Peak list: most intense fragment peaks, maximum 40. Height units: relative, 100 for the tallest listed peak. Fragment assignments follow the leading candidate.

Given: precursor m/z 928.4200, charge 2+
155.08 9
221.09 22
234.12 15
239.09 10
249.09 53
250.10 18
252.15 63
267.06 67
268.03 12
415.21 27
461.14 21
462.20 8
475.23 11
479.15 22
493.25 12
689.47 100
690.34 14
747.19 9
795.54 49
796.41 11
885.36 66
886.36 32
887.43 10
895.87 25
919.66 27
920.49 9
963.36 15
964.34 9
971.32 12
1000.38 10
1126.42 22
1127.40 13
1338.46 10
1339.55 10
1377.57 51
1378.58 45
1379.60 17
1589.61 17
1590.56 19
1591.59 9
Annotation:
155.08: y1
252.15: y2
415.21: y3
885.36: y7
1000.38: y8
1377.57: y12
689.47: y12²⁺
1589.61: y14
795.54: y14²⁺
267.06: b2
479.15: b4
971.32: b9
234.12: y2-H2O
249.09: b2-H2O
461.14: b4-H2O
239.09: a2
919.66: parent-H2O²⁺
462.20: b4-H2O isotope
886.36: y7 isotope
1378.58: y12 isotope
1590.56: y14 isotope
Sequence: EHPDPGSK[Label:13C(6)15N(2)]DPEEDYPK[Label:13C(6)15N(2)]
Match probability: 0.99
Runners-up: none
Modified residues: a heavy SILAC label on K8 and a heavy SILAC label on K16 | Calculated monoisotopic mass: 1854.8243 Da | Precursor mass error: +0.6 ppm | Bonds covered: 7 of 15 | Protein: Set1/Ash2 histone methyltransferase complex subunit ASH2 (ASH2L, Q9UBL3) | Order not fixed by the main ion series: E1-H2, P3-D4, P5-K8, P10-D13

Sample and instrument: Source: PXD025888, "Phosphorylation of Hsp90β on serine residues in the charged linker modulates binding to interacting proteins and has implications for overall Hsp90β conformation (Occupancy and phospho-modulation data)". This sample is of Homo sapiens origin. Spectra were acquired on Orbitrap Fusion. The fragment scans are low resolution (about ±0.5 m/z).